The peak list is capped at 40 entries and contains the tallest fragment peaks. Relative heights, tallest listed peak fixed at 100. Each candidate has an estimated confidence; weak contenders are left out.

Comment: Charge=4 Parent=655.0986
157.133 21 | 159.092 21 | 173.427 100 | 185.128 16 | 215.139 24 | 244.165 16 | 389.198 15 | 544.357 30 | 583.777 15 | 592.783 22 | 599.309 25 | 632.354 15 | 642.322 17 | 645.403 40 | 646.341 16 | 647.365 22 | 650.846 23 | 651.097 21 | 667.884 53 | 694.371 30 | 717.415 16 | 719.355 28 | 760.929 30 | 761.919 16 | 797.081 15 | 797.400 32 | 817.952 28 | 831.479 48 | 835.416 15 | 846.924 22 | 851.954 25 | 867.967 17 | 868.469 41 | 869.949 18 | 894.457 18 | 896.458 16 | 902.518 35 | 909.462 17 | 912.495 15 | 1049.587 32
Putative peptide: HLKGEETSTNSVATIFAWTGALRK (90%)
Modifications: none | Theoretical neutral mass: 2616.3660 Da | Precursor error: -0.3 ppm | Share of listed intensity explained: 58% | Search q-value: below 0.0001 | Precursor neutral mass: 2616.365 Da | Order taken from the database: H1-S8, T14-I15, G20-K24
Annotated peaks: 667.88 y12++; 831.48 y7; 868.47 y16++; 645.40 y6; 902.52 y8; 1049.59 y9; 760.93 y14++; 544.36 y5; 719.36 b14-H2O++; 817.95 y15++; 215.14 internal TI; 650.85 precursor-NH3++++; 592.78 b11++; 651.10 precursor-NH3++++ 13C; 159.09 imm W; 157.13 internal AL-CO; 642.32 b12++; 185.13 internal AL; 717.42 y13++; 583.78 b11-H2O++; 632.35 y11++; 389.20 b7-H2O++

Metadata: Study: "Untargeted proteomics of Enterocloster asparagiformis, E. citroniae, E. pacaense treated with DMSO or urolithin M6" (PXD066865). Conditions of this sample: material: cell lysate; treatment: vehicle (DMSO); time: 4 h. Enzymatic digestion was performed using trypsin. What were the spectra measured on? Orbitrap Fusion.